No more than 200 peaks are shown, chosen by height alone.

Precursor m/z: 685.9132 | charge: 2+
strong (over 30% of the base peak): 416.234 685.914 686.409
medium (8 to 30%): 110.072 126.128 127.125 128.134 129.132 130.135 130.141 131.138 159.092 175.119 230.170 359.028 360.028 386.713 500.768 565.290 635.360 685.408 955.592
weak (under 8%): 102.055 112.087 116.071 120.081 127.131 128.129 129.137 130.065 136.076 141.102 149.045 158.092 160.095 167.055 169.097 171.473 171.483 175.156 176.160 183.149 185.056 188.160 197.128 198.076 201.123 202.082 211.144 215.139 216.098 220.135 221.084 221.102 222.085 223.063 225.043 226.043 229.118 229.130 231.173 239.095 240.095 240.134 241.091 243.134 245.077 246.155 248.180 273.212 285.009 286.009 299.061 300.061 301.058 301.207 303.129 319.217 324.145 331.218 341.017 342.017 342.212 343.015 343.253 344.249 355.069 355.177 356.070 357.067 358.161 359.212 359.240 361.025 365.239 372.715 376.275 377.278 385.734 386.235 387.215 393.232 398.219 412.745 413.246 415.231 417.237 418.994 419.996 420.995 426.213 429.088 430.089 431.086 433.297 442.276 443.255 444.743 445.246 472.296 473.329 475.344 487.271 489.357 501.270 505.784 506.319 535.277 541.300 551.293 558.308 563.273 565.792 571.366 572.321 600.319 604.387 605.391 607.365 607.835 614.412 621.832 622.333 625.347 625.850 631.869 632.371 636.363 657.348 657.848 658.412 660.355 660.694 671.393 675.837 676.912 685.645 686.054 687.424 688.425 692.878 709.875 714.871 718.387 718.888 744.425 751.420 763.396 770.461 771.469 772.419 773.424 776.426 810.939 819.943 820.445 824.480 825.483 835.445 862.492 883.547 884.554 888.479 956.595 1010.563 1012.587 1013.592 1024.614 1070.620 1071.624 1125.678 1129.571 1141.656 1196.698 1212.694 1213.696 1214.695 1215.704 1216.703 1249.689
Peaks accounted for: 175.119: y1, 246.155: y2, 359.240: y3, 884.554: y8, 955.592: y9, 1070.620: y10, 301.207: b1, 416.234: b2, 487.271: b3, 558.308: b4, 671.393: b5, 770.461: b6, 883.547: b7, 1012.587: b8, 1125.678: b9, 1196.698: b10, 158.092: y1-NH3, 229.130: y2-NH3, 342.212: y3-NH3, 398.219: b2-H2O, 273.212: a1, 676.912: p-H2O^2+, 685.914: p^2+, 102.055: immonium E, 112.087: immonium R-NH3, 230.170: tag ion, 126.128: reporter, 127.125: reporter, 127.131: reporter, 128.129: reporter, 128.134: reporter, 129.132: reporter, 129.137: reporter, 130.135: reporter, 130.141: reporter, 131.138: reporter, 231.173: tag ion iso1, 417.237: b2 iso1, 771.469: b6 iso1, 956.595: y9 iso1, 1013.592: b8 iso1, 1071.624: y10 iso1
Peptide matches: {"[TMT6plex]-AN[Deamidated]AAIVLEIAR": "very high, 99%"}
Modified residues: a TMT 6/10/11-plex tag on the N-terminus and deamidation on N2
Elemental formula: C58[13C]4H108N15[15N]O18
Explained intensity: 43%
Bond coverage: 10 of 10
Protein: Class II fructose-bisphosphate aldolase (E8L03_19360, A0ABX6NJV8)
Position in protein: 74-84
Neutral mass: 1369.812 Da

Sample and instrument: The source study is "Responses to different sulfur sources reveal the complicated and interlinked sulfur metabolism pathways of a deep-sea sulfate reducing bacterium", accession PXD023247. Organism of origin: Oceanidesulfovibrio marinus. Recorded for this sample: run type: fraction series; strain: CS1; material: cells. enzyme=trypsin. Fragment spectra were generated by HCD and measured on Q Exactive Plus.